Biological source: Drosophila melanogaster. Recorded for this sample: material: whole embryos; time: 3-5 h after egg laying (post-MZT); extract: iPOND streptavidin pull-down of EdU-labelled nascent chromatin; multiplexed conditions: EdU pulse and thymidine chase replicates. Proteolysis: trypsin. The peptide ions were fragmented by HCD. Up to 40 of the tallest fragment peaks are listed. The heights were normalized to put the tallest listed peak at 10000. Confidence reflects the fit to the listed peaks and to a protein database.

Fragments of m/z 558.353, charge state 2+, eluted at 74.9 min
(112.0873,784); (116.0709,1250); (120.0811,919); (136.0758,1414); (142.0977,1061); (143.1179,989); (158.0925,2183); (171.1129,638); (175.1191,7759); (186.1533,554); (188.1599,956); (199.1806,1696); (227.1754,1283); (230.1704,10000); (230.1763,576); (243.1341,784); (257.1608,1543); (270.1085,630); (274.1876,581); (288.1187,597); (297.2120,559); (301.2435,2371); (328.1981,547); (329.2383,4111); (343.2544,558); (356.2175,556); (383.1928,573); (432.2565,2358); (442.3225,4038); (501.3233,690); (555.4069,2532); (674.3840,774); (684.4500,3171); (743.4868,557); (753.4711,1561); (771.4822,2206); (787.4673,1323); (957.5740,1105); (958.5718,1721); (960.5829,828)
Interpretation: (+229.16)-VLLESAVR
Chance of being right: 0.99
Other candidates: n/a
PTMs: a TMT 6/10/11-plex tag on the N-terminus
Bond coverage: 7 of 7
Residues the ladder does not order: none
Assigned peaks:
- 112.0873: R-NH3 immonium
- 143.1179: int(AV-CO)
- 158.0925: y1-NH3
- 171.1129: int(AV)
- 175.1191: y1
- 199.1806: int(LL-CO)
- 227.1754: int(LL)
- 230.1704: intact tag
- 243.1341: int(LE)
- 257.1608: y2-NH3
- 270.1085: int(ESA-H2O)
- 274.1876: y2
- 288.1187: int(ESA)
- 301.2435: a1
- 328.1981: y3-NH3
- 329.2383: b1
- 356.2175: int(LLE)
- 432.2565: y4
- 442.3225: b2
- 555.4069: b3
- 674.3840: y6
- 684.4500: b4
- 743.4868: a5
- 753.4711: b5-H2O
- 771.4822: b5
- 787.4673: y7